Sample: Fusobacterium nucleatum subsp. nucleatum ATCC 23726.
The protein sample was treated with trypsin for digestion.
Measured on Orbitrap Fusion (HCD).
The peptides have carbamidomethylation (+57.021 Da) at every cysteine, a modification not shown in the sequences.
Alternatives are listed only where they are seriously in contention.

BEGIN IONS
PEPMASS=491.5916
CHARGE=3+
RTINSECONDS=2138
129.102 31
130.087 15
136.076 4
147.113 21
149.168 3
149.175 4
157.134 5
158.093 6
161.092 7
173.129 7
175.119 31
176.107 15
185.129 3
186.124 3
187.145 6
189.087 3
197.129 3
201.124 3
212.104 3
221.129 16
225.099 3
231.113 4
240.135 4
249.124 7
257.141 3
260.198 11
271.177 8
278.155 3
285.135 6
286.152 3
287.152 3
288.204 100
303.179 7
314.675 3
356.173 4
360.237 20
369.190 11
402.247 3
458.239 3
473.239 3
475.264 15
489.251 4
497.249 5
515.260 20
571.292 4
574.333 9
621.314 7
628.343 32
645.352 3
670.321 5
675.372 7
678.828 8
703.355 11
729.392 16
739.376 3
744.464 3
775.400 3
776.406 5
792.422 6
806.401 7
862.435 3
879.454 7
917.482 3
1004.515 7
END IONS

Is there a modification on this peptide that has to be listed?
The answer is no.

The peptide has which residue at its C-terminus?
Arginine (R)

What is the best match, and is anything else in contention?
1. IAFHSNQTVDGKR [confident, 99%]

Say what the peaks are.
| m/z | ion |
|---|---|
| 175.119 | y1 |
| 360.237 | y3 |
| 475.264 | y4 |
| 574.333 | y5 |
| 1004.515 | y9 |
| 158.093 | y1-17 |
| 157.134 | a2 |
| 571.292 | y10^2 |
| 356.173 | internal AFH |
| 185.129 | b2 |
| 458.239 | y4-17 |
| 917.482 | y8 |

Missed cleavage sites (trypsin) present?
Missed cleavage count: 1; located after K12.

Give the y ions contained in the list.
y1, y3, y4, y5, y8, y9 and y10.

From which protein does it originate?
Amidinotransferase (HMPREF0397_0388, D5RB03), residues 178 to 190.

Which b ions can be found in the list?
b2.